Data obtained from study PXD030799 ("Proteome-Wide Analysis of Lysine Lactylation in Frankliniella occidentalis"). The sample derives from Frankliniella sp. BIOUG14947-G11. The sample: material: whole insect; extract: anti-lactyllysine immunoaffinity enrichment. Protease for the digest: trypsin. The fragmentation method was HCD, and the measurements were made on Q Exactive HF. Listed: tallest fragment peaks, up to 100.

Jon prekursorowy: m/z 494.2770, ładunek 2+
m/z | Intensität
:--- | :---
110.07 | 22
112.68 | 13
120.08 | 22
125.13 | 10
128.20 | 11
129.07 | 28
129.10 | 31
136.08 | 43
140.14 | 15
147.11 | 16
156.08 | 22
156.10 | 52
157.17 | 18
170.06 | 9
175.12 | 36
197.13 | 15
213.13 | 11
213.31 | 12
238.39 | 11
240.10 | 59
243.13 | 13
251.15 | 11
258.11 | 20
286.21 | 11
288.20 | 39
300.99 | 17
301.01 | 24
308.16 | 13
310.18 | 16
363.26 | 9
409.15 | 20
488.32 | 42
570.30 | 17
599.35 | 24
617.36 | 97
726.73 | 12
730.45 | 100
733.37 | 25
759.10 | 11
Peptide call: QEIEK(lac)IR (20%); QEIEK(lac)LR (20%); QELEK(lac)IR (20%); QELEK(lac)LR (20%)
I/L variants: identical fragment masses.
Measured neutral mass: 986.539 Da
Peak identities, assuming the first: 175.12: y1 | 288.20: y2 | 488.32: y3 | 617.36: y4 | 730.45: y5 | 258.11: b2 | 599.35: y4-H2O | 240.10: b2-H2O | 243.13: int EI